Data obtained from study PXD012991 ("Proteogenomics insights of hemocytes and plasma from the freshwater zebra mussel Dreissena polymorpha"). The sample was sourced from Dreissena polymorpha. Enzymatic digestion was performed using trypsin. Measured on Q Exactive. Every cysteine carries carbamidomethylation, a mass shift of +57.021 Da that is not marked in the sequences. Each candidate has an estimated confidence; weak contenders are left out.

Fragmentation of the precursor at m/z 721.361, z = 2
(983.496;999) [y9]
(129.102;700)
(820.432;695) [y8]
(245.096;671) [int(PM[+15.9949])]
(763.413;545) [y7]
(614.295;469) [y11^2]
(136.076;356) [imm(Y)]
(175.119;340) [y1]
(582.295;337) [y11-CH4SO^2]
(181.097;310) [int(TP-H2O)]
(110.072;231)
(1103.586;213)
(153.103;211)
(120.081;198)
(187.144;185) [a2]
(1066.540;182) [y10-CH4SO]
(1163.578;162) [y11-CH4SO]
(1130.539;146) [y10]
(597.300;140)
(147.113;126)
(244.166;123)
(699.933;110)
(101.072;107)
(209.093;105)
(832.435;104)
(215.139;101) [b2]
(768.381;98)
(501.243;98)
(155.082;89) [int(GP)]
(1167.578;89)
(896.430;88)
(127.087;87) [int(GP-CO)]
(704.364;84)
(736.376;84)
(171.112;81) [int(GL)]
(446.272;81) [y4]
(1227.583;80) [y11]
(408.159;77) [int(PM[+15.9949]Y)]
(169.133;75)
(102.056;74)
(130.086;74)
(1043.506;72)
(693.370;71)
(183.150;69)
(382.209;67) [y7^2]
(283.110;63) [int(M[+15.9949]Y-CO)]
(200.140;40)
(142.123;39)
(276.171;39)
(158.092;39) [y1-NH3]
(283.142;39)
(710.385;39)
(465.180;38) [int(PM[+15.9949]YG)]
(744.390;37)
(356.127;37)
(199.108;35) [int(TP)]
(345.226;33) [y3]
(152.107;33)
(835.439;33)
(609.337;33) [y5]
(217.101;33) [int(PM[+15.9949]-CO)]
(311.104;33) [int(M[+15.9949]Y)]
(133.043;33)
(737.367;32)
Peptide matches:
1. LTPM[+15.9949]YGPGYTGLR (99%)
Modified residues: oxidation on M4
Formula: C65H100N16O19S
Matched intensity: 63%
Bond coverage: 9 of 12
From protein: ubiquitinyl hydrolase 1 (DPMN_125927, A0A9D4GZ72)
Residues: 426-438
Organism: Dreissena polymorpha
Observed mass: 1440.707 Da